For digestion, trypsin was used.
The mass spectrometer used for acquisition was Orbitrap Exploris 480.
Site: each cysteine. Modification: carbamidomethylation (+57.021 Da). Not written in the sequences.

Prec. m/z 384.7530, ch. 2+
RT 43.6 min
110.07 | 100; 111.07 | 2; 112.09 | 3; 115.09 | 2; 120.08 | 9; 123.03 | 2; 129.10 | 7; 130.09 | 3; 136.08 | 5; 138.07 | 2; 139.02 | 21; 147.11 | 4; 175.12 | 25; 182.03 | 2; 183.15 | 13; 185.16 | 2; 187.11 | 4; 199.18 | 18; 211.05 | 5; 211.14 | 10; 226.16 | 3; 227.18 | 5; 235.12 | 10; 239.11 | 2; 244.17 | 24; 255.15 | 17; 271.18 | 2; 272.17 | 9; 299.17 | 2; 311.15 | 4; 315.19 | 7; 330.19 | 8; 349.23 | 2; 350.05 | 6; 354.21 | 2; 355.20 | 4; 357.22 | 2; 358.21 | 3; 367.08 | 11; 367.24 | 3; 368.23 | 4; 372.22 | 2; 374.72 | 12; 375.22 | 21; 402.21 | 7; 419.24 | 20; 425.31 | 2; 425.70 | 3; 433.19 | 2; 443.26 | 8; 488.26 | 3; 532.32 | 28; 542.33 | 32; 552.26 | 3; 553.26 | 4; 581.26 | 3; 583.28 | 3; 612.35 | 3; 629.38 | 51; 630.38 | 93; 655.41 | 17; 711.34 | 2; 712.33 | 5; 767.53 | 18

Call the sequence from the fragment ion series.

The uncharged mass of the precursor at m/z 384.7530 (2+) is 767.491 Da.

y series | from C-terminus | start H2O + H+ (19.018):
y1 147.11: +128.09 = K
y2 244.17: +97.06 = P
y3 372.22: +128.05 = Q
y4 443.26: +71.04 = A
y5 542.33: +99.07 = V
y6 655.41: +113.08 = L/I
Remaining mass between the last y ion and MH+: 113.09 = L/I

ILVAQPK is the matched peptide, and its calculated mass is 767.491 Da. Caveat: nothing in these steps tells L from I.

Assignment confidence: near certain, 99%
Labelled peaks: y5 at 542.33 | y2 at 244.17 | a2 at 199.18 | y6 at 655.41 | y4 at 443.26 | y1-H2O at 129.10 | b2 at 227.18 | y3-NH3 at 355.20 | y1 at 147.11 | y2-H2O at 226.16 | y1-NH3 at 130.09 | y3-H2O at 354.21 | y3 at 372.22